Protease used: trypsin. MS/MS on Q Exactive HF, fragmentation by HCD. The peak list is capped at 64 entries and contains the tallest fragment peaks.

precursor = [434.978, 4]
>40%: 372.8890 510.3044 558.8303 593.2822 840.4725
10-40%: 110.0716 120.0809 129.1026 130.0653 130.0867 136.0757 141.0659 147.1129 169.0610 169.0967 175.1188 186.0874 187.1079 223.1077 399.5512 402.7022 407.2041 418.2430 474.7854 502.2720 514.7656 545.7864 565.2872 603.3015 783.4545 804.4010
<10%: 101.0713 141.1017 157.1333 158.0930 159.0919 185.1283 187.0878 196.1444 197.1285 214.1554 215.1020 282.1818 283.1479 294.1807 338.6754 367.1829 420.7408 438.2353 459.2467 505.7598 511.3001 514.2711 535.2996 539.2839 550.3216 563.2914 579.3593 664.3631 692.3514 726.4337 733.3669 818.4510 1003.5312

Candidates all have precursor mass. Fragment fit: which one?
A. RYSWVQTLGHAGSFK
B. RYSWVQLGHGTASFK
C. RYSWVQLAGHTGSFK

Final answer: C, RYSWVQLAGHTGSFK. Matches among the b and y ions: 7 for A, 8 for B and 13 for C.

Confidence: 0.99
Fragment assignments: 101.0713 = immonium Q | 110.0716 = immonium H | 120.0809 = immonium F | 129.1026 = y(1)-H2O | 130.0867 = y(1)-NH3 | 136.0757 = immonium Y | 147.1129 = y(1) | 159.0919 = immonium W | 294.1807 = y(2) | 338.6754 = y(6)++ | 367.1829 = y(7)++ | 402.7022 = y(8)++ | 407.2041 = b(3) | 438.2353 = y(4) | 459.2467 = y(9)++ | 514.2711 = y(10)-H2O++ | 514.7656 = y(10)-NH3++ | 539.2839 = y(5) | 565.2872 = a(4) | 593.2822 = b(4) | 692.3514 = b(5) | 733.3669 = y(7) | 804.4010 = y(8)
Further peaks fit a co-eluting peptide: VDSYGGFLRYK, 3+, precursor 435.56. Ions: 215.1020 = b(2) | 579.3593 = y(4) | 726.4337 = y(5) | 783.4545 = y(6) | 840.4725 = y(7) | 1003.5312 = y(8)